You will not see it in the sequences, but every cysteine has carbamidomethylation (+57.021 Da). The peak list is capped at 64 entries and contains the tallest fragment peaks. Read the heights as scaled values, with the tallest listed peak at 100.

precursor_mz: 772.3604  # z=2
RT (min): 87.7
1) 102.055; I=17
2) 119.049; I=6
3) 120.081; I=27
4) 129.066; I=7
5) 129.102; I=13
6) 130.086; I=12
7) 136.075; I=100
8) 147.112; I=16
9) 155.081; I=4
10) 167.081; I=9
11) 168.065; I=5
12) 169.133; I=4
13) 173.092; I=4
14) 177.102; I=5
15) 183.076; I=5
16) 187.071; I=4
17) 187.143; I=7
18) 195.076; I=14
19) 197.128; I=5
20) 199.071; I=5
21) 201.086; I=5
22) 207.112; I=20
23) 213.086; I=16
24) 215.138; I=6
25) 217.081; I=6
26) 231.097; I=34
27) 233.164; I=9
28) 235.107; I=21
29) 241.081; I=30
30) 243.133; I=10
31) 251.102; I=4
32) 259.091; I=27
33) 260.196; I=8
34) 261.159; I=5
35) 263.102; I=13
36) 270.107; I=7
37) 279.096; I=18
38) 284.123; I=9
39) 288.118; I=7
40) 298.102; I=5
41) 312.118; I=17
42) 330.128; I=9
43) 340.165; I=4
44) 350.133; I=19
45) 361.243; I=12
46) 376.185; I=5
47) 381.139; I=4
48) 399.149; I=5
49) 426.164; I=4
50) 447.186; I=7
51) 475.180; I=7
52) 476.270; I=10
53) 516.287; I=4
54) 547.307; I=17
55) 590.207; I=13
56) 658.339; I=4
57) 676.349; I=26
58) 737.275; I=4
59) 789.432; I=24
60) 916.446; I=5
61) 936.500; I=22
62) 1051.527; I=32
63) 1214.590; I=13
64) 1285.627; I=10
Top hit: EEAYDFLEADTLK
Certainty: 99%
Modifications: none; Chemical formula: C69H102N14O26; Calculated mass: 1542.7090 Da; Intensity explained: 86%; Backbone bonds with an ion: 11 of 12; Source protein: BMA-ENPL-1, isoform b (bma-enpl-1, A0A1P6C609); Location: 261-273; Taxon: Brugia malayi; Order taken from the database: none
Peaks accounted for: 102.055 a(1)+, 120.081 F immonium, 129.102 y(1)-H2O+, 130.086 y(1)-NH3+, 136.075 Y immonium, 147.112 y(1)+, 173.092 EA-CO internal, 183.076 EA-H2O internal, 187.071 AD internal, 187.143 TL-CO internal, 197.128 TL-H2O internal, 199.071 DT-H2O internal, 201.086 EA internal, 207.112 AY-CO internal, 215.138 TL internal, 217.081 DT internal, 231.097 a(2)+, 233.164 FL-CO internal, 235.107 AY internal, 241.081 b(2)-H2O+, 243.133 LE internal, 251.102 YD-CO internal, 259.091 b(2)+, 260.196 y(2)+, 261.159 FL internal, 263.102 DF internal, 270.107 ADT-H2O internal, 279.096 YD internal, 288.118 ADT internal, 312.118 b(3)-H2O+, 330.128 b(3)+, 350.133 AYD internal, 361.243 y(3)+, 376.185 DFL internal, 426.164 YDF internal, 475.180 b(4)-H2O+, 476.270 y(4)+, 547.307 y(5)+, 590.207 b(5)-H2O+, 658.339 y(6)-H2O+, 676.349 y(6)+, 737.275 b(6)-H2O+, 789.432 y(7)+, 936.500 y(8)+, 1051.527 y(9)+, 1214.590 y(10)+, 1285.627 y(11)+

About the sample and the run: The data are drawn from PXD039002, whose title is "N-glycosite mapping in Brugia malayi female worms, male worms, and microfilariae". Origin (species): Brugia malayi. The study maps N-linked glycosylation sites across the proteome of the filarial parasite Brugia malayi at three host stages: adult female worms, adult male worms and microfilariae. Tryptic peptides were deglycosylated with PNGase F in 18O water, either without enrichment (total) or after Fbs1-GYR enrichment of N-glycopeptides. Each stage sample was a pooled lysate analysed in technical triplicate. Recorded for this sample: material: microfilariae; time: microfilariae; treatment: PNGase F deglycosylation in 18O water; extract: total tryptic peptides (no enrichment). Proteins were digested with trypsin. Which instrument and fragmentation? Q Exactive and HCD.